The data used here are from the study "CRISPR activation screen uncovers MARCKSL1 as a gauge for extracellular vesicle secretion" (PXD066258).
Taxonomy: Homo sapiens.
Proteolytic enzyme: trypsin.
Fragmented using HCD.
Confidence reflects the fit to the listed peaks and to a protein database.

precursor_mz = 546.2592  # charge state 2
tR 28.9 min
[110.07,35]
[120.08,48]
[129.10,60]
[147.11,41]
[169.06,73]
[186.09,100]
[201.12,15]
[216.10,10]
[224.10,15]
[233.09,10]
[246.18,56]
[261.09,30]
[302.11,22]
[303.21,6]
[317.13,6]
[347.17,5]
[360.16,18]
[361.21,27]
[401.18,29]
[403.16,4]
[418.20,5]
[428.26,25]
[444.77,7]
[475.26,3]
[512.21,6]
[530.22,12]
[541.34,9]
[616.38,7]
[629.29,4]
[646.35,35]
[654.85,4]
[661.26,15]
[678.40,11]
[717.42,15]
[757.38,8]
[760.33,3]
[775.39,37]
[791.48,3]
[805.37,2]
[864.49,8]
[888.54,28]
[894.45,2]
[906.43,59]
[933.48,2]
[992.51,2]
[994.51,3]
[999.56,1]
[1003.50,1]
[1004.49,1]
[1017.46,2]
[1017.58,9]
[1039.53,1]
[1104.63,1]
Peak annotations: 129.10 y1-H2O; 147.11 y1; 169.06 b2-NH3; 186.09 b2; 233.09 int. ME-CO; 246.18 y2; 261.09 int. ME; 302.11 int. WD; 317.13 b3; 360.16 int. MEV; 361.21 y3; 401.18 int. VWD; 530.22 int. EVWD; 646.35 y5; 757.38 y6-H2O; 775.39 y6; 906.43 y7; 1017.46 y8-NH3
Peptide call: GQMEVWDVK
How sure: confident, 99%
Modifications: none
Formula: C48H74N12O15S
Monoisotopic mass: 1090.5117 Da
Precursor error: -7.2 ppm
Matched intensity: 66%
Bonds covered: 6 of 8
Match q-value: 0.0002
Protein match: Eukaryotic translation initiation factor 2A (EIF2A, Q9BY44)
Position in protein: 339-347
Protein's organism: Homo sapiens
Stretches of unproven order: G1-Q2, V5-W6